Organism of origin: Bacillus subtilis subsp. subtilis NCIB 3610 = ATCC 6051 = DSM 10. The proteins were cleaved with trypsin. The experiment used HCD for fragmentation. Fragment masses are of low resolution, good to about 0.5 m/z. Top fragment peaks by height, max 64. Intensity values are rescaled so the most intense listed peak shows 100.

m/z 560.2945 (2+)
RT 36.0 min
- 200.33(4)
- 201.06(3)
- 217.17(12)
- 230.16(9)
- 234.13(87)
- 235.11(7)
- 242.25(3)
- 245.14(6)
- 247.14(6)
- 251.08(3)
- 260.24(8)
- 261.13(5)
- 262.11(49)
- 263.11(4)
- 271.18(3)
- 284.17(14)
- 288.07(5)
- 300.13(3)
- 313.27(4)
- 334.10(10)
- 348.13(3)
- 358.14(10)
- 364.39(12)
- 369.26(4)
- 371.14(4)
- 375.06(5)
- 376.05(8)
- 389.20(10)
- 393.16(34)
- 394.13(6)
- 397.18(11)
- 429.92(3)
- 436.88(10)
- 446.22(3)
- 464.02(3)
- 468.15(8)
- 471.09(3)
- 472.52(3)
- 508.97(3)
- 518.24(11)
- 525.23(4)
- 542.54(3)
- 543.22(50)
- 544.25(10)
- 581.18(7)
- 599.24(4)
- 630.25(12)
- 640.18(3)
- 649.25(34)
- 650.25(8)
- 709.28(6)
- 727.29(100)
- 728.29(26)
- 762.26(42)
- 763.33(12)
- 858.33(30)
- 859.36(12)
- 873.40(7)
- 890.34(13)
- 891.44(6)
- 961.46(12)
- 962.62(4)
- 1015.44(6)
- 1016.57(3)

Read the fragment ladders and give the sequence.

Precursor neutral mass is 1118.574 Da (m/z 560.2945, charge state 2+).

y ions, from the C-terminus, starting at water plus a proton (19.018):
y2 288.07: +269.05 = possibly L/I + R (order not shown)
y3 389.20: +101.13 = T
y4 518.24: +129.04 = E
y5 649.25: +131.01 = M
y6 762.26: +113.01 = L/I
y7 890.34: +128.08 = K/Q
y8 961.46: +71.12 = A
Step from the final y ion to the whole peptide (MH+): 158.12 = possibly A + S, or G + T (order not shown)

Reading the b ions from the N-terminus, with a proton (1.007) as the start:
b ion 230.16: +229.15 = possibly D + N, or K/Q + T (order not shown)
b ion 358.14: +127.98 = K/Q
b ion 471.09: +112.95 = L/I

Partial sequence: [158.12 Da]A(K/Q)LMET[269.05 Da]. Each L may be isoleucine.

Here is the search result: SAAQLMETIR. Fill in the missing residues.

158.12 Da is SA, whose residues add up to 158.069.
269.05 Da is IR, whose residues add up to 269.185.
The whole peptide comes to 1118.575 Da, against 1118.574 measured.

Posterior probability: 99%
Fragment annotation: {"230.16": "b3", "271.18": "y2-NH3", "288.07": "y2", "358.14": "b4", "371.14": "y3-H2O", "389.20": "y3", "436.88": "y7-H2O++", "471.09": "b5", "518.24": "y4", "649.25": "y5", "650.25": "y5 iso1", "762.26": "y6", "763.33": "y6 iso1", "873.40": "y7-NH3", "890.34": "y7", "891.44": "y7 iso1", "961.46": "y8", "962.62": "y8 iso1", "1015.44": "y9-NH3", "1016.57": "y9-NH3 iso1"}